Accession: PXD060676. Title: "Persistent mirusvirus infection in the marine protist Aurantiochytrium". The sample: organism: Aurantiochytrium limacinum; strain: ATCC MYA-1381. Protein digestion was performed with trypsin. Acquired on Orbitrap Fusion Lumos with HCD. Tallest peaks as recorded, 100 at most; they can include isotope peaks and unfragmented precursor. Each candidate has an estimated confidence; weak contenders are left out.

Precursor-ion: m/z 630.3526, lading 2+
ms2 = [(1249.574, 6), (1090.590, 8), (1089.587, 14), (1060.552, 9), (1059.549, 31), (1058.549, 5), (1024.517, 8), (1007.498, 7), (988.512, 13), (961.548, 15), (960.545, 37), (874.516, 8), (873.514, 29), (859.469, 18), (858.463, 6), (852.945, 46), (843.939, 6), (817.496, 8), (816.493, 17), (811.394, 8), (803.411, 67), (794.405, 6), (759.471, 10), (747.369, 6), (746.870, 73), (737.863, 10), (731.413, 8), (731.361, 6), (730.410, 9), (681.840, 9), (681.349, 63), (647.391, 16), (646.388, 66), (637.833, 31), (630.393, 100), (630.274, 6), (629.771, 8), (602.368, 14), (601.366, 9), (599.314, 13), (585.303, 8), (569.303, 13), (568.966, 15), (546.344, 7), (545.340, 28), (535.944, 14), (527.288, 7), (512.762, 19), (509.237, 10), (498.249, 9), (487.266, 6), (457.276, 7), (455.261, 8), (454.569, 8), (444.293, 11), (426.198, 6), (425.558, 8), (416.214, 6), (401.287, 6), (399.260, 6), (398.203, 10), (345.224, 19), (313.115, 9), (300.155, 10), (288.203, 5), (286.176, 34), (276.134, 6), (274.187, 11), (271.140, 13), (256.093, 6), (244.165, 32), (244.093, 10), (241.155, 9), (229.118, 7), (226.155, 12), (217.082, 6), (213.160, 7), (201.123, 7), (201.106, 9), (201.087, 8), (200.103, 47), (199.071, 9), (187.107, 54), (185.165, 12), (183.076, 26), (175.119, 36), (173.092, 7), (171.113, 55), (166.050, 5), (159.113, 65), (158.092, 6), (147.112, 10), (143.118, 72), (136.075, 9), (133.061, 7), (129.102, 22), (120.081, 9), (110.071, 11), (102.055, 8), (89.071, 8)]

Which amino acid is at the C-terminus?
R, that is, arginine.

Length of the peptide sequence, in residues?
13 residues long.

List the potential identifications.
AVESGGLTTVAVR - 0.99

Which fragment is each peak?
143.118 = a2 | 646.388 = y6 | 171.113 = b2 | 960.545 = y10 | 175.119 = y1 | 873.514 = y9 | 545.340 = y5 | 345.224 = y3 | 816.493 = y8 | 647.391 = y6 isotope | 961.548 = y10 isotope | 1089.587 = y11 | 274.187 = y2 | 444.293 = y4 | 300.155 = b3 | 759.471 = y7 | 874.516 = y9 isotope | 102.055 = immonium E | 817.496 = y8 isotope | 1090.590 = y11 isotope | 546.344 = y5 isotope | 426.198 = b5-H2O | 158.092 = y1-NH3

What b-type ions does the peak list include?
b2 and b3.

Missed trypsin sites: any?
None were missed.

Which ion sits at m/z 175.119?
Peak at m/z 175.119, assigned y1: the last residue (R), charge 1+.

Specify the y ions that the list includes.
y1, y2, y3, y4, y5, y6, y7, y8, y9, y10 and y11.